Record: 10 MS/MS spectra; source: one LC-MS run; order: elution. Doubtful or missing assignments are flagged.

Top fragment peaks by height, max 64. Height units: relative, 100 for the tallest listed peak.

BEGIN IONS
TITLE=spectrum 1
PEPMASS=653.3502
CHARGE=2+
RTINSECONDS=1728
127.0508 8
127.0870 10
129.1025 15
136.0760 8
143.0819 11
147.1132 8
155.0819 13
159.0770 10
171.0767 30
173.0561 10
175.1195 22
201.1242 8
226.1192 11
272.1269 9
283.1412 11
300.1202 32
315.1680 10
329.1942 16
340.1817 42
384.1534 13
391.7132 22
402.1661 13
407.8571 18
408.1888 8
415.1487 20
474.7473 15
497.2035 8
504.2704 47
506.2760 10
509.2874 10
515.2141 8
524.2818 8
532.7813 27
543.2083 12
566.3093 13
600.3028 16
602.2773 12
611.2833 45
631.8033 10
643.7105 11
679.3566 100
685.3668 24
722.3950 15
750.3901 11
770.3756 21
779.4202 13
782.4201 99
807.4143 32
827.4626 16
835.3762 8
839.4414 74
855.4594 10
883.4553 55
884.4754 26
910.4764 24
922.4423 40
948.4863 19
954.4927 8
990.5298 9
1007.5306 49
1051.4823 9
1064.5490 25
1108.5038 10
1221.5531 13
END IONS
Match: GALGPAGPP[Oxidation]GGP[Oxidation]GLR, likely, 75% / other, unlikely, 25%
Identified fragments: y1 at 175.1195, y7 at 685.3668, y8 at 782.4201, y8++ at 391.7132, y9 at 839.4414, y10 at 910.4764, y11 at 1007.5306, y11++ at 504.2704, y12 at 1064.5490, y12++ at 532.7813, b7 at 524.2818, b7-H2O at 506.2760, int GPA at 226.1192, int GPAG at 283.1412

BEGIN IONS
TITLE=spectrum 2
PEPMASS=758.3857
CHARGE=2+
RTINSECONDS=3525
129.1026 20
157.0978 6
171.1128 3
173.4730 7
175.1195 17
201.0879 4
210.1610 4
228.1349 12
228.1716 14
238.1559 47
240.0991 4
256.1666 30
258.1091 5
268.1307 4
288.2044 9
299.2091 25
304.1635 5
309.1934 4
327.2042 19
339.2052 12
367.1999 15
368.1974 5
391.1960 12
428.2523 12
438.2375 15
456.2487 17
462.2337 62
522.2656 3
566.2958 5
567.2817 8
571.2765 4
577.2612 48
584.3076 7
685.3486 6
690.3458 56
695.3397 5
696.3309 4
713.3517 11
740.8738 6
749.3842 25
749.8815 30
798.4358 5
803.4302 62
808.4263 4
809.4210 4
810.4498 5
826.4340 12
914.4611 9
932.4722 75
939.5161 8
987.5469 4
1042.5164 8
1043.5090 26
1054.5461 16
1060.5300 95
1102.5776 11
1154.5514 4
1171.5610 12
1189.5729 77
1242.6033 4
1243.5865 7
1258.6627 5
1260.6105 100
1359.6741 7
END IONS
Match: [Formyl]-KVAEQELLDASER, likely, 80% / K[Formyl]VAEQELLDASER, unlikely, 10%
Identified fragments (best match): y1 at 175.1195, y2 at 304.1635, y3 at 391.1960, y4 at 462.2337, y5 at 577.2612, y6 at 690.3458, y7 at 803.4302, y8 at 932.4722, y9 at 1060.5300, y10 at 1189.5729, y11 at 1260.6105, y12 at 1359.6741, b1 at 157.0978, b2 at 256.1666, b3 at 327.2042, b4 at 456.2487, b5 at 584.3076, b6 at 713.3517, b7 at 826.4340, b8 at 939.5161, b9 at 1054.5461, y8-H2O at 914.4611, y9-H2O at 1042.5164, y9-NH3 at 1043.5090, y10-H2O at 1171.5610, y11-H2O at 1242.6033, y11-NH3 at 1243.5865, b2-H2O at 238.1559, b3-H2O at 309.1934, b4-H2O at 438.2375, b5-H2O at 566.2958, b5-NH3 at 567.2817, b6-H2O at 695.3397, b6-NH3 at 696.3309, b7-H2O at 808.4263, a1 at 129.1026, a2 at 228.1716, a3 at 299.2091, a4 at 428.2523, a7 at 798.4358, p-H2O++ at 749.3842, p-NH3++ at 749.8815, int VA at 171.1128, int AE at 201.0879, int EQ-H2O at 240.0991, int EQ at 258.1091

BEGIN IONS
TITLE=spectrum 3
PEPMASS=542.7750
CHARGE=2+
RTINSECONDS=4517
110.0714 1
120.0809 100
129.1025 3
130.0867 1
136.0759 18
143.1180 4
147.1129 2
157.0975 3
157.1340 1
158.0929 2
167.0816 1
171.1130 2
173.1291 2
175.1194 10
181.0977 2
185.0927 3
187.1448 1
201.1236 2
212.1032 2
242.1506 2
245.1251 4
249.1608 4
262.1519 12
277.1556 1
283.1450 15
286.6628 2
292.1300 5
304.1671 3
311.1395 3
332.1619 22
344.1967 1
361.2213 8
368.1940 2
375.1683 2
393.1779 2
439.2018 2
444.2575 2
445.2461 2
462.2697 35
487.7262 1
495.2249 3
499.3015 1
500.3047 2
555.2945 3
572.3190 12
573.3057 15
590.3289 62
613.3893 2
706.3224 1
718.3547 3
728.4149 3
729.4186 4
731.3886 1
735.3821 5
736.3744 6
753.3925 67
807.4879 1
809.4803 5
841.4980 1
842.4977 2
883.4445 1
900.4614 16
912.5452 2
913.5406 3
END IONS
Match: [Formyl]-GVFYQTVSR, probable, 90%
Modified residues: formylation on the N-terminus
Calculated monoisotopic mass: 1083.5349 Da
Order not fixed by the main ion series: G1-V2
Identified fragments: y1 at 175.1194, y2 at 262.1519, y3 at 361.2213, y4 at 462.2697, y5 at 590.3289, y6 at 753.3925, y7 at 900.4614, b2 at 185.0927, b3 at 332.1619, b4 at 495.2249, y1-NH3 at 158.0929, y2-NH3 at 245.1251, y3-NH3 at 344.1967, y4-H2O at 444.2575, y4-NH3 at 445.2461, y5-H2O at 572.3190, y5-NH3 at 573.3057, y5-H2O++ at 286.6628, y6-H2O at 735.3821, y6-H2O++ at 368.1940, b2-H2O at 167.0816, b6-H2O at 706.3224, a2 at 157.0975, a3 at 304.1671, int TV-CO at 173.1291, int TV at 201.1236, int FY-CO at 283.1450, int YQ at 292.1300, int FY at 311.1395, int YQT-H2O at 375.1683, int YQT at 393.1779, int FYQ at 439.2018, F immonium at 120.0809, Y immonium at 136.0759

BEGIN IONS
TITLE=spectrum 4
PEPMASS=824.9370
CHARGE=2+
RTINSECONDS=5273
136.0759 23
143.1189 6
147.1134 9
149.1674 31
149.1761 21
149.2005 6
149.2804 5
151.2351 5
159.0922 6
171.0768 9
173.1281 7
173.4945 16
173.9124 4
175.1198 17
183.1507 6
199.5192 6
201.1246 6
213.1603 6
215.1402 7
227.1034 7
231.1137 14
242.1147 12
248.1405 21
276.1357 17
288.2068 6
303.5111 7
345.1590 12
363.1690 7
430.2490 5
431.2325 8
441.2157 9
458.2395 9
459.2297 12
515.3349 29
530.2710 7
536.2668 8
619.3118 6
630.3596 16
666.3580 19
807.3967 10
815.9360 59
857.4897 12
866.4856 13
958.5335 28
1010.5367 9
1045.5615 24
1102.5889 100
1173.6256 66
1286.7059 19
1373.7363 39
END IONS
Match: QFSLAGSTNLN[Deamidated]GGLLR, confident, 99%
Modified residues: deamidation on N11
Calculated monoisotopic mass: 1647.8580 Da
Order not fixed by the main ion series: Q1-F2, N9-L10, G12-L14
Identified fragments: y1 at 175.1198, y2 at 288.2068, y5 at 515.3349, y6 at 630.3596, y8 at 857.4897, y9 at 958.5335, y10 at 1045.5615, y11 at 1102.5889, y12 at 1173.6256, y13 at 1286.7059, y14 at 1373.7363, b2 at 276.1357, b3 at 363.1690, b3-H2O at 345.1590, b4-H2O at 458.2395, b4-NH3 at 459.2297, b5-NH3 at 530.2710, a2 at 248.1405, p-H2O++ at 815.9360, int SL-CO at 173.1281, int SL at 201.1246

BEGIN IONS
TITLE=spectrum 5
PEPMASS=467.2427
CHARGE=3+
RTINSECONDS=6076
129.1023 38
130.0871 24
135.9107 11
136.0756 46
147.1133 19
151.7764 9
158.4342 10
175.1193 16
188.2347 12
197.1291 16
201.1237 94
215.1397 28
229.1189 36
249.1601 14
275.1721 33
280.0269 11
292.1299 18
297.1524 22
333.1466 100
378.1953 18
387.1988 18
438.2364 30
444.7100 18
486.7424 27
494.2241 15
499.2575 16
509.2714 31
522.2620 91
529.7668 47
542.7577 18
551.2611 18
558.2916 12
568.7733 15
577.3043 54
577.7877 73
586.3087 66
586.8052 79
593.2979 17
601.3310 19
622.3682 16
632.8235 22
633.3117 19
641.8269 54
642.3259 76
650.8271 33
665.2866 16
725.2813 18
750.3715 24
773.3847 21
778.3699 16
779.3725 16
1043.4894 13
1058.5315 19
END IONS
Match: VELGIDLLAYGAK, carrying a calcium ion in place of two protons (+37.947 Da) at an undetermined site, probable, 90%
Identified fragments: y1 at 147.1133, y3 at 275.1721, y4 at 438.2364, y5 at 509.2714, y6 at 622.3682, y8++ at 444.7100, y10 at 1058.5315, y10++ at 529.7668, y11++ at 586.3087, y12++ at 650.8271, b2 at 229.1189, b6 at 665.2866, b7 at 778.3699, y1-H2O at 129.1023, y1-NH3 at 130.0871, y11-H2O++ at 577.3043, y11-NH3++ at 577.7877, y12-H2O++ at 641.8269, y12-NH3++ at 642.3259, a2 at 201.1237, a7 at 750.3715, int AYG at 292.1299, Y immonium at 136.0756, y11++ isotope at 586.8052, b7 isotope at 779.3725

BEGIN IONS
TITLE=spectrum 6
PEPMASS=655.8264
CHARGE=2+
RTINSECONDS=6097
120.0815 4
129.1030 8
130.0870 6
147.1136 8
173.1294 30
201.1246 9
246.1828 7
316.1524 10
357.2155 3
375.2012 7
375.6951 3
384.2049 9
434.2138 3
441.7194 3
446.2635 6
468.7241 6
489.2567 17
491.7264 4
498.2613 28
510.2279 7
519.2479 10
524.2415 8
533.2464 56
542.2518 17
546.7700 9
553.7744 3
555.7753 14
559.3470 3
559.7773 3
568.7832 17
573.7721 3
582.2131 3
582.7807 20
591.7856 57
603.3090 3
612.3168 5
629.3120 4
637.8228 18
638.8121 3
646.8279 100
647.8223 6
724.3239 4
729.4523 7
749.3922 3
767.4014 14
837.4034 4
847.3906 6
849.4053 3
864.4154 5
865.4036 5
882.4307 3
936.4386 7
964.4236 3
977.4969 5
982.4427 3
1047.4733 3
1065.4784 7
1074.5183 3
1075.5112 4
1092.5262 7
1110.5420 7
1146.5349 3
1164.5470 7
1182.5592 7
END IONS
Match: SLDLDGIIAEVK with a calcium ion in place of two protons (+37.947 Da) (unlocalised), probable, 90%
Identified fragments: y1 at 147.1136, y2 at 246.1828, y4 at 446.2635, y5 at 559.3470, y7 at 729.4523, y8 at 882.4307, y8++ at 441.7194, y9++ at 498.2613, y10 at 1110.5420, y10++ at 555.7753, y11++ at 612.3168, b2 at 201.1246, b3 at 316.1524, b5 at 582.2131, b8 at 865.4036, b9 at 936.4386, b10 at 1065.4784, b11 at 1164.5470, y1-H2O at 129.1030, y1-NH3 at 130.0870, y3-H2O at 357.2155, y8-H2O at 864.4154, y9-H2O at 977.4969, y9-H2O++ at 489.2567, y10-H2O at 1092.5262, y10-H2O++ at 546.7700, y11-H2O++ at 603.3090, b8-H2O at 847.3906, b10-H2O at 1047.4733, b11-H2O at 1146.5349, a2 at 173.1294, a8 at 837.4034, p-H2O++ at 646.8279

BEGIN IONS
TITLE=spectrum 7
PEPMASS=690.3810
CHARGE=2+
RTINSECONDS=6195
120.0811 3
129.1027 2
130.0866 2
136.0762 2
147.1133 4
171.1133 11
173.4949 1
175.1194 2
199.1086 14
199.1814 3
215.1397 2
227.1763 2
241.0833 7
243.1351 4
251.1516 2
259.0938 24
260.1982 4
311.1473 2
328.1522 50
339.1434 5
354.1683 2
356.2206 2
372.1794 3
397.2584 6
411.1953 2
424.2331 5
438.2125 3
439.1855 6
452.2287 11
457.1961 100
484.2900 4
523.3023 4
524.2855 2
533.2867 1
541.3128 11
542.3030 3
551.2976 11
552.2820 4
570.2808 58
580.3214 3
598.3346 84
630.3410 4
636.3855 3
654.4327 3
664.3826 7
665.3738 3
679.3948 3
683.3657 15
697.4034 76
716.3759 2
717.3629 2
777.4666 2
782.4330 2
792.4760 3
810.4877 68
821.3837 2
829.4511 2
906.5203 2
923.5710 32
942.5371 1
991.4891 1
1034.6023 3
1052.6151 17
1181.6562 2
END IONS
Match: [Formyl]-GLEELLVGGSHLK, probable, 90%
Modified residues: formylation on the N-terminus
Calculated monoisotopic mass: 1378.7456 Da
Order not fixed by the main ion series: G1-L2
Identified fragments: y1 at 147.1133, y2 at 260.1982, y3 at 397.2584, y4 at 484.2900, y5 at 541.3128, y6 at 598.3346, y7 at 697.4034, y8 at 810.4877, y9 at 923.5710, y10 at 1052.6151, y11 at 1181.6562, b2 at 199.1086, b3 at 328.1522, b4 at 457.1961, b5 at 570.2808, b6 at 683.3657, b7 at 782.4330, y1-H2O at 129.1027, y1-NH3 at 130.0866, y5-H2O at 523.3023, y5-NH3 at 524.2855, y6-H2O at 580.3214, y7-H2O at 679.3948, y8-H2O at 792.4760, y10-H2O at 1034.6023, b4-H2O at 439.1855, a2 at 171.1133, int LL-CO at 199.1814, int LE-CO at 215.1397, int LL at 227.1763, int EE-H2O at 241.0833, int LE at 243.1351, int HL at 251.1516, int EE at 259.0938, int GGSH at 339.1434, int LEE-H2O at 354.1683, int ELL at 356.2206, int LEE at 372.1794

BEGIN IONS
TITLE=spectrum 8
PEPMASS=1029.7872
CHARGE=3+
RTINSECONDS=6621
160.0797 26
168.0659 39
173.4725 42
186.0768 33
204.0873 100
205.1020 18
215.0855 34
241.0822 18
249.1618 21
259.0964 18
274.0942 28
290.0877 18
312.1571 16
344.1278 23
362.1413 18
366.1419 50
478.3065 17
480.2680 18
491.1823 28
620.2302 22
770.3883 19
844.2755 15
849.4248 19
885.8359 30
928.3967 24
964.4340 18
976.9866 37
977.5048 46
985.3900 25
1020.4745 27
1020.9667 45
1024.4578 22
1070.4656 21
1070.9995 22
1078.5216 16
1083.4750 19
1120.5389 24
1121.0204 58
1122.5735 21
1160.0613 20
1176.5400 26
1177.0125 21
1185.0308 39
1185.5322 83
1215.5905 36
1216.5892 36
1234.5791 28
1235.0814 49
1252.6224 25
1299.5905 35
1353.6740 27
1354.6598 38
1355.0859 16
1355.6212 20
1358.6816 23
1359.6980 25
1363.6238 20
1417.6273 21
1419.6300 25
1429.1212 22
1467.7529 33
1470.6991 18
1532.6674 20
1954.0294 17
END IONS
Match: MTEEEVETVLAGHEDSN[Deamidated]GC[Carboxymethyl]INYEAFLK, probable, 85% / other, unlikely, 15%
Modified residues: deamidation on N17 and carboxymethylation on C19
Calculated monoisotopic mass: 3086.3373 Da
Order not fixed by the main ion series: M1-E3, T8-V9, L10-A11, G12-E14, S16-N17, G18-E23, A24-K27
Identified fragments: y4 at 478.3065, y10 at 1215.5905, y12 at 1417.6273, y13 at 1532.6674, y16++ at 928.3967, y18++ at 1020.4745, y20++ at 1120.5389, y21++ at 1185.0308, y22++ at 1234.5791, y24++ at 1363.6238, b3 at 362.1413, b4 at 491.1823, b5 at 620.2302, y21-NH3++ at 1176.5400, y24-NH3++ at 1355.0859, y25-NH3++ at 1419.6300, b2-H2O at 215.0855, b3-H2O at 344.1278, a2 at 205.1020, y21++ isotope at 1185.5322, y10 isotope at 1216.5892, y22++ isotope at 1235.0814

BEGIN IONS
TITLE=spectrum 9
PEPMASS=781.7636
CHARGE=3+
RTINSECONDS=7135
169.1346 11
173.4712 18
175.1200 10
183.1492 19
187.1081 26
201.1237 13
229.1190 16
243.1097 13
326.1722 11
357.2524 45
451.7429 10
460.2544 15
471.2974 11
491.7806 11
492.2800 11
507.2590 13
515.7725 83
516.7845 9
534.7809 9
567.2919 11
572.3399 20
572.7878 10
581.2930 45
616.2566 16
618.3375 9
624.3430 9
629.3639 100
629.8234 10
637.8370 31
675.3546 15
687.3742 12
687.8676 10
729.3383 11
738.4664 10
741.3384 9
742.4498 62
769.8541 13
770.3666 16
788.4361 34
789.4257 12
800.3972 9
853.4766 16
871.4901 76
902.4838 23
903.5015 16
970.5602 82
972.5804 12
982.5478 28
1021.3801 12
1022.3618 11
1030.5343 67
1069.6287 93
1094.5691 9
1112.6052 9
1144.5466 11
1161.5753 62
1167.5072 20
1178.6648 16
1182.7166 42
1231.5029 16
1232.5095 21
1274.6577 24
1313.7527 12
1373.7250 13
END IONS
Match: K[Carboxymethyl]AVFNGLNQMIVVELGTNPLK, likely, 75% / other, unlikely, 25%
Identified fragments: y3 at 357.2524, y4 at 471.2974, y5 at 572.3399, y6 at 629.3639, y7 at 742.4498, y8 at 871.4901, y9 at 970.5602, y10 at 1069.6287, y11 at 1182.7166, y12 at 1313.7527, b5 at 618.3375, b6 at 675.3546, b7 at 788.4361, b8 at 902.4838, b8++ at 451.7429, b9 at 1030.5343, b9++ at 515.7725, b10 at 1161.5753, b10++ at 581.2930, b11 at 1274.6577, b11++ at 637.8370, b12 at 1373.7250, b12++ at 687.3742, y8-H2O at 853.4766, b9-NH3++ at 507.2590, b10-NH3 at 1144.5466, b10-NH3++ at 572.7878, int VE-CO at 201.1237, int VE at 229.1190, int NQ at 243.1097

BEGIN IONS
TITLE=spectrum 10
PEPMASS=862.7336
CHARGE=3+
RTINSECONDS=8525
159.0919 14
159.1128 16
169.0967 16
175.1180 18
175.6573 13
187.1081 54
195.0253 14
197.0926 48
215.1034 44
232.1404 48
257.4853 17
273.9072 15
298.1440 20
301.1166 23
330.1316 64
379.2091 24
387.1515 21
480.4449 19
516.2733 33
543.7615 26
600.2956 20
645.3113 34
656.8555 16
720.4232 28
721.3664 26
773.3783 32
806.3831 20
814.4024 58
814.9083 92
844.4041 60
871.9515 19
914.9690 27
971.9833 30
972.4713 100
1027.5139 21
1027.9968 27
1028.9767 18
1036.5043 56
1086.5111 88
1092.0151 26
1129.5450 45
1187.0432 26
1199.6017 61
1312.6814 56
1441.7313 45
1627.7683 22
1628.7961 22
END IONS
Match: [Formyl]-SVDGQEDSIWELLNQAQEHFGR, probable, 90%
Modified residues: formylation on the N-terminus
Calculated monoisotopic mass: 2585.1783 Da
Order not fixed by the main ion series: S1-V2, D7-I9
Identified fragments: y1 at 175.1180, y2 at 232.1404, y3 at 379.2091, y4 at 516.2733, y5 at 645.3113, y6 at 773.3783, y7 at 844.4041, y8 at 972.4713, y9 at 1086.5111, y9++ at 543.7615, y10 at 1199.6017, y10++ at 600.2956, y11 at 1312.6814, y12 at 1441.7313, y12++ at 721.3664, y13 at 1627.7683, y13++ at 814.4024, y16++ at 971.9833, y17++ at 1036.5043, b2 at 215.1034, b3 at 330.1316, b4 at 387.1515, y17-NH3++ at 1027.9968, y18-NH3++ at 1092.0151, b2-H2O at 197.0926, a2 at 187.1081, int DGQ at 301.1166, W immonium at 159.0919, y13++ isotope at 814.9083

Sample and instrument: Organism of origin: Sus scrofa. Enzymatic digestion was performed using trypsin. For these measurements the instrument was Orbitrap Fusion.